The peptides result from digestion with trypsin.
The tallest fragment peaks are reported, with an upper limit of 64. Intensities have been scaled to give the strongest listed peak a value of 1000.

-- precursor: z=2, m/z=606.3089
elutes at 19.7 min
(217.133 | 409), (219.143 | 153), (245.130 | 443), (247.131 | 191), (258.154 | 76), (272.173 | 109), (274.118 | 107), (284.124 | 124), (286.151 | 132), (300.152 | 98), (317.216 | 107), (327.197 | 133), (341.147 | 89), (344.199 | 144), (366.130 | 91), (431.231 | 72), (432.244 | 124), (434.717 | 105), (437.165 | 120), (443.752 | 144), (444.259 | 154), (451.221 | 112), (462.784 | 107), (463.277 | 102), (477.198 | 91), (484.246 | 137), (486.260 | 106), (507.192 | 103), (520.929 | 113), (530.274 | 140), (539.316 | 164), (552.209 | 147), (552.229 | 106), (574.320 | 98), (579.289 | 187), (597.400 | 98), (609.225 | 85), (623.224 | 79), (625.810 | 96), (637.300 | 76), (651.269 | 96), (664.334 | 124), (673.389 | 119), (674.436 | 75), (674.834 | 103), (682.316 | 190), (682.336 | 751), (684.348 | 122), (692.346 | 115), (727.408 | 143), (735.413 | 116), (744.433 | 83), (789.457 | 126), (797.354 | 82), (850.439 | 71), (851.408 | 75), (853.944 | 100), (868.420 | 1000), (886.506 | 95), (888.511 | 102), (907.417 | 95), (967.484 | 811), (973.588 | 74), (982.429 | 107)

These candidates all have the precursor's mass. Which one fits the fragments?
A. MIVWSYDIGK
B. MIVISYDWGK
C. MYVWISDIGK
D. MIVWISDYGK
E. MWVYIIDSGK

Answer A: MIVWSYDIGK. Match counts for b and y ions: 10 for A, 6 for B, 2 for C, 8 for D and 0 for E.

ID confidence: 99%
Annotation:
217.133 → a2
245.130 → b2
258.154 → int. VW-CO
274.118 → int. WS
286.151 → int. VW
317.216 → y3
344.199 → b3
366.130 → int. SYD
432.244 → y4
434.717 → y7 2+
484.246 → y8 2+
530.274 → b4
552.209 → int. WSYD
664.334 → y6-H2O
682.336 → y6
868.420 → y7
967.484 → y8